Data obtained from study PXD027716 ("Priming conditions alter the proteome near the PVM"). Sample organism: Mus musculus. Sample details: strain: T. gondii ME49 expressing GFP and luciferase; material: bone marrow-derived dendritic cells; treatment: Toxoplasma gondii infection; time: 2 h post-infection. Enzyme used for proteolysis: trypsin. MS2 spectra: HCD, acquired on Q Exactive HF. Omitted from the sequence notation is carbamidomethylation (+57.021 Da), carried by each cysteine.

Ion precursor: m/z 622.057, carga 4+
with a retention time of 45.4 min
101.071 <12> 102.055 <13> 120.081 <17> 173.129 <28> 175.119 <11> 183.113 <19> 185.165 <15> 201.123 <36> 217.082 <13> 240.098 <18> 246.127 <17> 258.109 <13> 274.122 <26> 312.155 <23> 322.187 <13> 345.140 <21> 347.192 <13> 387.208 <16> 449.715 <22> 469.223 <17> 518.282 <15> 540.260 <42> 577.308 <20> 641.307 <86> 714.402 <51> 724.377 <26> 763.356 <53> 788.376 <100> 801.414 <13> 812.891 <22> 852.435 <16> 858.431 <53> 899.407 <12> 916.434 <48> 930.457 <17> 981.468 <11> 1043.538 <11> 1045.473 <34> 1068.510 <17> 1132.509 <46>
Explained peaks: E immonium (102.055) | y4 (518.282) | y6 (714.402) | b12 2+ (763.356) | b13 2+ (812.891)
Suggested sequence: VWAHYEERPVEEVM(ox)PVLEEK (prob. 60%)
Observed mass: 2484.199 Da